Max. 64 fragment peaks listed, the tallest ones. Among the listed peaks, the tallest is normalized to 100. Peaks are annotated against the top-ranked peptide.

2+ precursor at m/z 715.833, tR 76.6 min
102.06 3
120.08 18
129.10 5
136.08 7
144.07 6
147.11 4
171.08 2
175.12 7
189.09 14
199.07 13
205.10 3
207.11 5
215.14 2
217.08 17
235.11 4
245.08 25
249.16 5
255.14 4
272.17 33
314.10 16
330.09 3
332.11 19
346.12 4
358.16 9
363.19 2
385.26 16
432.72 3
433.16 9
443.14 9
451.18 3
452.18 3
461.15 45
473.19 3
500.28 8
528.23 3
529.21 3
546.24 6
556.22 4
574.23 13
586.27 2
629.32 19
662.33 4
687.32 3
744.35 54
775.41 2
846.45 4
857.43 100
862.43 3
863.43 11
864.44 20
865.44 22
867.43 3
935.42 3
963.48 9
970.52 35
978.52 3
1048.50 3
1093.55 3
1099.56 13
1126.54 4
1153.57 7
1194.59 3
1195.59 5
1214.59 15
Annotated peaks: [(175.12, "y1"), (272.17, "y2"), (385.26, "y3"), (500.28, "y4"), (629.32, "y5"), (744.35, "y6"), (857.43, "y7"), (970.52, "y8"), (1099.56, "y9"), (1214.59, "y10"), (217.08, "b2"), (332.11, "b3"), (461.15, "b4"), (574.23, "b5"), (687.32, "b6"), (255.14, "y2-17"), (199.07, "b2-18"), (314.10, "b3-18"), (443.14, "b4-18"), (556.22, "b5-18"), (189.09, "a2"), (433.16, "a4"), (546.24, "a5"), (245.08, "int. DE"), (346.12, "int. TDE"), (358.16, "int. DEI"), (473.19, "int. LDED"), (102.06, "immonium E")]
Best candidate: DTDEILDEDIPR
Est. probability: 99%
Elemental formula: C59H95N15O26; Monoisotopic mass: 1429.6573 Da; Intensity explained: 73%; Backbone bonds with an ion: 10 of 11; Observed mass: 1429.651 Da; Order taken from the database: D1-T2

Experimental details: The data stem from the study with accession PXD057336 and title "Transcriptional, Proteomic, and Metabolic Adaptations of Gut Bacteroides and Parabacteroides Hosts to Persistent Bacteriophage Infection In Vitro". The protein sample was treated with trypsin for digestion. Instrument = Orbitrap Exploris 480; fragmentation = HCD.